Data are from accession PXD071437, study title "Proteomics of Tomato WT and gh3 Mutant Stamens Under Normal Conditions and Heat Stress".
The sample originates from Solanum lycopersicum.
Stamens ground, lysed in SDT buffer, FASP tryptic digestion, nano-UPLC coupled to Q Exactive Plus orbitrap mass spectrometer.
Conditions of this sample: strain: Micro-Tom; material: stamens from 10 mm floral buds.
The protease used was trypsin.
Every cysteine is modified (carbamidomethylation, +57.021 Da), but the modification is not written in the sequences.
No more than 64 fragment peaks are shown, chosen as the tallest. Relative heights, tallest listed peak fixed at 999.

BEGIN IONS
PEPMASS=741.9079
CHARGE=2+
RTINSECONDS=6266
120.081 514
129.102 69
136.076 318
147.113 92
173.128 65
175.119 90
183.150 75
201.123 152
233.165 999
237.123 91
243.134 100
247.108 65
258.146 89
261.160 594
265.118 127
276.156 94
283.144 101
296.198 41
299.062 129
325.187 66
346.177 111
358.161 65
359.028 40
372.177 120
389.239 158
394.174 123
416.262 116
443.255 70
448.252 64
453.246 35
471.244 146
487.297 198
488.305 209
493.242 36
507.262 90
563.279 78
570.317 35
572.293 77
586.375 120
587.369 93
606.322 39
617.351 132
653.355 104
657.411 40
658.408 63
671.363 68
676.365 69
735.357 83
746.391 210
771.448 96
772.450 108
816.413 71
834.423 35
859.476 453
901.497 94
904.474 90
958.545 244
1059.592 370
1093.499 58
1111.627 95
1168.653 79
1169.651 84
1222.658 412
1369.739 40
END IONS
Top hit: IFYTVLEEVLEK, 0.99
PTMs: none
Elemental formula: C71H111N13O21
Theoretical neutral mass: 1481.8017 Da
Precursor error: -0.3 ppm
Share of listed intensity explained: 68%
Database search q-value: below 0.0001
Protein match: Pectin acetylesterase (LOC101264402, A0A3Q7JR06)
Neutral mass: 1481.801 Da
Annotated peaks: y1 147.113, y2 276.156, y3 389.239, y4 488.305, y5 617.351, y6 746.391, y7 859.476, y8 958.545, y9 1059.592, y10 1222.658, b2 261.160, y1-H2O 129.102, y2-H2O 258.146, y11-H2O++ 676.365, b4-H2O 507.262, b5-H2O 606.322, a2 233.165, internal TV-CO 173.128, internal TV 201.123, internal YT-CO 237.123, internal LE 243.134, internal YT-H2O 247.108, internal YT 265.118, internal EEV 358.161, internal LEE 372.177, internal VLEE 471.244, immonium F 120.081, immonium Y 136.076
Further peaks fit a co-eluting peptide: KYDVETDIELLDLLDTATR, charge 3, m/z 741.72; its peaks: y1 175.119, y4 448.252, y5 563.279, y8 904.474, b9 1093.499